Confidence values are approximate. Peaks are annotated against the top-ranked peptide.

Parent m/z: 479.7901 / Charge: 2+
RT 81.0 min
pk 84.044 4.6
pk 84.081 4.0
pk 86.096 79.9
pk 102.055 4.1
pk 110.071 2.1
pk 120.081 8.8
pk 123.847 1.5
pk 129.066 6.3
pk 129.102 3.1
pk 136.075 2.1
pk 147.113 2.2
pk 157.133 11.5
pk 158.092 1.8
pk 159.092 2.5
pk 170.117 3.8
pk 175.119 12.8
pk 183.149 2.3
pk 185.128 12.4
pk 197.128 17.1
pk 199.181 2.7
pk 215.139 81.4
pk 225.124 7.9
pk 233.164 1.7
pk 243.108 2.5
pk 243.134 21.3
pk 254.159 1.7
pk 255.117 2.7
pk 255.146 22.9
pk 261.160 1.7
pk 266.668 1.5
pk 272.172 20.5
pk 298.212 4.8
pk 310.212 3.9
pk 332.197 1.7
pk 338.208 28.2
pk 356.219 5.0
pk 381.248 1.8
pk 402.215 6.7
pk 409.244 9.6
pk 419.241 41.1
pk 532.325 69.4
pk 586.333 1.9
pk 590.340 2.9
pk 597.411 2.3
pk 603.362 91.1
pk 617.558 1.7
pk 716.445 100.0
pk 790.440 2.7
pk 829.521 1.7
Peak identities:
imm. E-18: 84.044
imm. L/I: 86.096
a1: 102.055
imm. F: 120.081
internal-LA-28: 157.133
y1-17: 158.092
y1: 175.119
internal-LA: 185.128
a2: 215.139
b2-18: 225.124
internal-LF-28: 233.164
b2: 243.134
y2-18: 254.159
y2-17: 255.146
internal-LF: 261.160
y4^2: 266.668
y2: 272.172
internal-ILA: 298.212
internal-ALF: 332.197
b3-18: 338.208
b3: 356.219
y3-17: 402.215
b4-18: 409.244
y3: 419.241
y4: 532.325
y5-17: 586.333
y5: 603.362
y6: 716.445
Best candidate: EILALFPR
Confidence in the match: firm, 99%
Chemical formula: C46H75N11O11
Monoisotopic mass: 957.5648 Da
Explained intensity: 90%
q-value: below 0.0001

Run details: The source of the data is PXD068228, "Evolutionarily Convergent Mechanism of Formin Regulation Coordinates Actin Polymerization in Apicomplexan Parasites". Species: Toxoplasma gondii ME49. Sample conditions: strain: ME49; extract: in-gel tryptic digest. Protease used: trypsin. Acquisition was done on Orbitrap Eclipse.